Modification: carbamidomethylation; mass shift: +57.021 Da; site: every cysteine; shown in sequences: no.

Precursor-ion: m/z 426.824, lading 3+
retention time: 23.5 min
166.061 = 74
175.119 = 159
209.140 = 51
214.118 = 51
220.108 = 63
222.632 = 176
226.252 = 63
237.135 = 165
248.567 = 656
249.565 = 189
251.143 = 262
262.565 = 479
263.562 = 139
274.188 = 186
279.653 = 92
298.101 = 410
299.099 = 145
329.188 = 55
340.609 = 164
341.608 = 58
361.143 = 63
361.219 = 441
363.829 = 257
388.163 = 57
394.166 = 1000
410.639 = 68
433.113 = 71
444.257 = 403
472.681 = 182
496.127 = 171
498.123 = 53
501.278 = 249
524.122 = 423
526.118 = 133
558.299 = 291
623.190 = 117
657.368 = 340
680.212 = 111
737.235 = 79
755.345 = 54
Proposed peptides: {"T(ph)VY(ph)VGS(ph)REK": 0.50, "anything else": 0.50}
Measured neutral mass: 1277.450 Da
Peak labels: 251.143 = y4-H3PO4++ | 279.653 = y5-H3PO4++ | 329.188 = y6-H3PO4++ | 394.166 = prec-H3PO4+++ | 496.127 = a3 | 501.278 = y4-H3PO4 | 524.122 = b3 | 558.299 = y5-H3PO4 | 623.190 = b4 | 657.368 = y6-H3PO4 | 680.212 = b5 | 755.345 = y6

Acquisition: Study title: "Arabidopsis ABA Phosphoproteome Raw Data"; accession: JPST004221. The origin of the sample is Arabidopsis thaliana. Proteins were proteolysed with trypsin. Fragment spectra were generated by HCD and measured on Q Exactive.